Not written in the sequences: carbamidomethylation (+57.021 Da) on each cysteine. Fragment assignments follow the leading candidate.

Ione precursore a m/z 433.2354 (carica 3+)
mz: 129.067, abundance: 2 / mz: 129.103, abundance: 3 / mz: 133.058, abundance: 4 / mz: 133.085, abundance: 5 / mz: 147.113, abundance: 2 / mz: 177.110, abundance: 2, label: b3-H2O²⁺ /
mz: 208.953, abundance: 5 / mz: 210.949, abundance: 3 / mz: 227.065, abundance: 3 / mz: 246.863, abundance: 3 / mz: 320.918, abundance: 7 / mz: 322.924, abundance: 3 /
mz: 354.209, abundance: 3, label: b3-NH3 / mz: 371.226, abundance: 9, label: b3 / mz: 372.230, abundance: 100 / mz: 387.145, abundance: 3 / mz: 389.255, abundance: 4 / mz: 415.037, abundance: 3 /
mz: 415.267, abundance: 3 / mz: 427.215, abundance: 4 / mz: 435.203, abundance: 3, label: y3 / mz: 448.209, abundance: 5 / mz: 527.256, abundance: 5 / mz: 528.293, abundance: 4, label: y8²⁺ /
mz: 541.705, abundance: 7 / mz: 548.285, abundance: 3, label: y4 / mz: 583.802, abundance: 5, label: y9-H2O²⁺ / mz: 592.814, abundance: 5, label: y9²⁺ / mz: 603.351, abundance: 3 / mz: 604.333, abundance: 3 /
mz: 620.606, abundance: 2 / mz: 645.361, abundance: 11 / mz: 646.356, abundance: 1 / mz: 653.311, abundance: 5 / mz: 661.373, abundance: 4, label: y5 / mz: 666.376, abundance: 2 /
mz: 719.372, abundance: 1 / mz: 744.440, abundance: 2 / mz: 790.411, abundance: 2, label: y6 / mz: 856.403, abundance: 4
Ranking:
#1 IEKHELLEMR (99%)
Mods: none
Molecular formula: C56H96N16O17S
Intensity explained: 16%
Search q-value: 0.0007
Protein: Clathrin heavy chain (CEY00_Acc01562, A0A2R6RWQ9)
Protein positions: 1520-1529
Species: Actinidia chinensis
Precursor neutral mass: 1296.684 Da
Order not shown by the fragments: E8-R10

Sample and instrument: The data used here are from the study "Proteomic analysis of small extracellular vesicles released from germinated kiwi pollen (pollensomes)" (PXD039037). The sample was sourced from Actinidia chinensis. Extracellular vesicles (pollensomes) were isolated from the medium of kiwi pollen germinated in vitro and profiled by proteomics. The aim was to characterise the vesicle proteome and its markers such as ALIX homolog. Conditions of this sample: material: extracellular vesicles from pollen; treatment: germinated pollen; medium: germination medium (10% sucrose, boric acid, calcium nitrate). The proteins underwent trypsin digestion. MS instrument: TripleTOF 6600.